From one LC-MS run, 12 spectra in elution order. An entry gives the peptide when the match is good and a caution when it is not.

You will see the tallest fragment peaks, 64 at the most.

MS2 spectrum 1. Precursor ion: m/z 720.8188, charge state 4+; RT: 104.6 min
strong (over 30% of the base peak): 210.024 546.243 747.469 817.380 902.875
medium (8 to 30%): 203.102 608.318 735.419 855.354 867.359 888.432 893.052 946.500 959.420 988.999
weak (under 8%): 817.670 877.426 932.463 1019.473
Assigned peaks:
y4: 546.243
y8: 888.432
y9 +M: 1019.473
b2 +TT: 203.102
Proposed sequence: TTLN(+0.98)GEGLQHEDGHSHM(+15.99)MAGTIPNC(+57.02)R (0.30) or TTLNGEGLQHEDGHSHM(+15.99)MAGTIPNC(+57.02)R as its M+1 isotope (0.25)
Either deamidation, or the instrument picked a heavier isotope.

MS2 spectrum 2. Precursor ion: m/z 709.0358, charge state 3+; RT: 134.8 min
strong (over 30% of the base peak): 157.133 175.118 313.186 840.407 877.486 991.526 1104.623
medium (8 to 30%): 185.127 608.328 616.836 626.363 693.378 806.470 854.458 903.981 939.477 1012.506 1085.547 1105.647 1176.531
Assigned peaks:
y1 +R: 175.118
y7: 840.407
y8 +V: 939.477
y16++: 903.981
y18++ +GC(+57.02): 1012.506
b10: 1085.547
Proposed sequence: VGC(+57.02)VIVRDGEVVGEGWHVR as its M+2 isotope (0.90)
Modified residues: carbamidomethylation on C3; Protein: Riboflavin biosynthesis protein RibD (ribD, Q88QH9); Residues the ladder does not order: G2-C3, V4-E10, G13-V18

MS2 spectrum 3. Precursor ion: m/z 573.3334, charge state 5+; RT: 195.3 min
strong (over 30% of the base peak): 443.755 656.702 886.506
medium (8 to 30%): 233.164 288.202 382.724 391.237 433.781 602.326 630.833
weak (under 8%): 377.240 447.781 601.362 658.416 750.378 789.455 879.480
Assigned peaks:
y5: 602.326
y14++: 879.480
y16+++ +PL: 656.702
b7++: 391.237
b8++ +I: 447.781
b7-NH3++: 382.724
Proposed sequence: TRKPANLIPLMTLLREHFKPMQVK as its M+1 isotope (0.60)

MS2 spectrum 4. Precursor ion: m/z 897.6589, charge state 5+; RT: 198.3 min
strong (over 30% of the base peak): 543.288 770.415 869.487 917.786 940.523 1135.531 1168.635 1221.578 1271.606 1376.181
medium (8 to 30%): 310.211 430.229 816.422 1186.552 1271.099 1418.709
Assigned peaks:
y4: 430.229
y18++: 1135.531
y20++ +AT: 1221.578
y21++ +V: 1271.099
y23++ +PL: 1376.181
y23+++: 917.786
b14++: 816.422
internal LVP: 310.211
y21++ 13C: 1271.606
Proposed sequence: FINTMTQKPTVEQLVPLVATPDQDLKHHWDYLYEPDAK as its M+3 isotope (0.55)

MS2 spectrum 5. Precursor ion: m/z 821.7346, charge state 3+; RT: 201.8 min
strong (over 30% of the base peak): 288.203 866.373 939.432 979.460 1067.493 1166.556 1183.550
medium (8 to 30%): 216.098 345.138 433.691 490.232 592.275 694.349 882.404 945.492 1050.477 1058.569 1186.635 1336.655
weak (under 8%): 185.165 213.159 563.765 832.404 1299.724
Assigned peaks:
y2 +LR: 288.203
y5 +YQD: 694.349
y7 +GM: 882.404
y8 +G: 939.432
y9 +Q: 1067.493
y10 +V: 1166.556
y12 +GI: 1336.655
b9: 866.373
b9++: 433.691
b10 +L: 979.460
b10++: 490.232
b11++ +F: 563.765
b12 +G: 1183.550
b12++: 592.275
y9-NH3: 1050.477
internal IV-CO: 185.165
internal IV: 213.159
internal NT: 216.098
Proposed sequence: NAHADNTAALFGIVQGGMYQDLR as its M+1 isotope (0.90)
Modified residues: none; Protein: Queuine tRNA-ribosyltransferase (tgt, Q88PL7); Residues the ladder does not order: N1-A9, G17-M18, Y19-D21, L22-R23

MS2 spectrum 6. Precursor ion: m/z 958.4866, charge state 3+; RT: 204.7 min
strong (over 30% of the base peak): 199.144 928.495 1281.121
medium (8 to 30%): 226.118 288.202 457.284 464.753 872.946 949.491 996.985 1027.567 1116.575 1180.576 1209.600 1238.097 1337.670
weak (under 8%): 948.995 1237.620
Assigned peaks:
y7: 928.495
y7++: 464.753
y8 +V: 1027.567
y20++: 1180.576
y22++ +GG: 1237.620
y23++ +S: 1281.121
y24++ +L: 1337.670
b2 +VV: 199.144
Proposed sequence: VVLSGGPTGIMQSC(+57.02)MDLVVPYIHDRK as its M+1 isotope (0.45) or VVLSGGPTGIM(+15.99)QAC(+57.02)MDLVVPYIHDRK as its M+1 isotope (0.15)
The evidence is split between these peptides.

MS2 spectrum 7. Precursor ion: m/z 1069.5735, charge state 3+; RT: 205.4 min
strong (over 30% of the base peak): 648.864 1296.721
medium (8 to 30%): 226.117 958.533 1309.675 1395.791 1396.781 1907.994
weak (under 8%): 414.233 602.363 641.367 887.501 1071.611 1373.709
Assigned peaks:
y5: 602.363
y8 +AVD: 887.501
y9 +A: 958.533
y10 +L: 1071.611
y12 +PQ: 1296.721
y12++: 648.864
y13 +V: 1395.791
b4: 414.233
b6 +NL: 641.367
b18: 1907.994
internal PQ: 226.117
Proposed sequence: ADKVNLSIGLYYDEAGVVPQLAAVDAVEKR as its M+3 isotope (0.80) or ADKVNLSIGLYYDEAGVVPQLAAVGEVEKR as its M+3 isotope (0.05)
The evidence is split between these peptides.

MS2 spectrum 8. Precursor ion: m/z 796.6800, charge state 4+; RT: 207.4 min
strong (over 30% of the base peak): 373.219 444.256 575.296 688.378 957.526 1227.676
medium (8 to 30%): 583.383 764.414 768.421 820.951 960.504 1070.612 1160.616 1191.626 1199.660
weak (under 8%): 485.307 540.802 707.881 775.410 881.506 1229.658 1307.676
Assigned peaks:
y3 +PTR: 373.219
y4 +A: 444.256
y5 +M: 575.296
y6 +L: 688.378
y11: 1227.676
y14++ +DGK: 764.414
y15++ +L: 820.951
b5: 583.383
b9: 957.526
b10 +I: 1070.612
b11 +E: 1199.660
b13++ +NT: 707.881
b22++: 1191.626
Proposed sequence: KILEVSATDIENTQLDGKPLTDLLMAPTR as its M+1 isotope (0.90)
Modified residues: none; Protein: Phosphoribosylformylglycinamidine cyclo-ligase (purM, Q88MA9); Residues the ladder does not order: K1-V5, S6-D9, N12-T13, D16-K18, P19-D22, P27-R29

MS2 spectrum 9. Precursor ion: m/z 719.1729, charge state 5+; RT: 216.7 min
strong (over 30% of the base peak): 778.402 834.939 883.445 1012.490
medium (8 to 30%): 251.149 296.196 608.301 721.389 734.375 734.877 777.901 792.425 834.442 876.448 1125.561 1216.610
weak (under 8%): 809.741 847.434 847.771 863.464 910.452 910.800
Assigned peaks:
y11: 1216.610
y21+++: 809.741
y22+++ +L: 847.434
y23+++ +S: 876.448
b2 +LH: 251.149
b5 +LDE: 608.301
b6 +L: 721.389
b7 +A: 792.425
b8 +A: 863.464
y22+++ 13C: 847.771
Proposed sequence: LHLDELAATSLETLKLNYPDHPSLVDGEFQPK as its M+1 isotope (0.75) or LHLDELAATSLETLKLNYPDHPSLVDGQFEPK as its M+1 isotope (0.10) or LHLDELAATSLETLKLN(+0.98)YPDHPSLVDGEFQPK (0.05)

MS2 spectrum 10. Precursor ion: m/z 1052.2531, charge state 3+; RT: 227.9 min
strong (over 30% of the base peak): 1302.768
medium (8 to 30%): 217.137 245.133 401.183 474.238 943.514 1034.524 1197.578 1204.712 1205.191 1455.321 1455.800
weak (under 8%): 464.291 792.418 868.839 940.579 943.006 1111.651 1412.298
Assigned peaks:
y16++: 940.579
y21++: 1204.712
y23++ +PV: 1302.768
y26++ +SSM: 1455.321
b2 +ML: 245.133
b4-H2O: 401.183
a2: 217.137
Proposed sequence: MLSSMPVGEITQPIRIPNGFIILKLEEK as its M+1 isotope (0.60)

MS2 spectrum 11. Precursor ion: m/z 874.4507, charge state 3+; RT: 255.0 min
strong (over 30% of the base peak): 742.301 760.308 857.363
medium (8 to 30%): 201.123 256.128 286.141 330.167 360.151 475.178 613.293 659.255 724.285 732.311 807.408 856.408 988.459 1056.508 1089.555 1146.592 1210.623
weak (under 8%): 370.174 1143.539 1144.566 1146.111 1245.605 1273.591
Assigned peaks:
y18++: 1089.555
y19++ +L: 1146.111
y20++ +E: 1210.623
b2 +TV: 201.123
b3 +E: 330.167
Proposed sequence: TVELMEEVAKRVEQQGIEAWFK as its M+1 isotope (0.60)

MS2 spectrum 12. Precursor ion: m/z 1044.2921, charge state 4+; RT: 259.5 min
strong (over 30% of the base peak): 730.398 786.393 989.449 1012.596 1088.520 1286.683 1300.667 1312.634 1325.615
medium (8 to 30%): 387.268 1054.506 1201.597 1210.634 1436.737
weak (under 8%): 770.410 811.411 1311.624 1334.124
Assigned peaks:
y3 +IVR: 387.268
y6 +DEV: 730.398
y11: 1286.683
b9: 989.449
b10 +V: 1088.520
b11 +I: 1201.597
b12 +V: 1300.667
Proposed sequence: DVFKPGTEDVIVPAGTLVDEQWVEFIELNSIDEVIVR as its M+3 isotope (0.55)

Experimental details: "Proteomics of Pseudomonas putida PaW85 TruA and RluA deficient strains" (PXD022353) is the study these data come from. The sample was taken from Pseudomonas putida KT2440. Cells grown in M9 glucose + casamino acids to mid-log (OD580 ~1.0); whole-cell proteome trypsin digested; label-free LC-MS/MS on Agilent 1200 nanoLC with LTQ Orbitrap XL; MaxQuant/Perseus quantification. Sample details: strain: PaW85 (KT2440 isogenic); material: whole cells; genotype: wild type; medium: M9 glucose + casamino acids; time: mid-log phase. enzyme=trypsin. Measured on LTQ Orbitrap XL.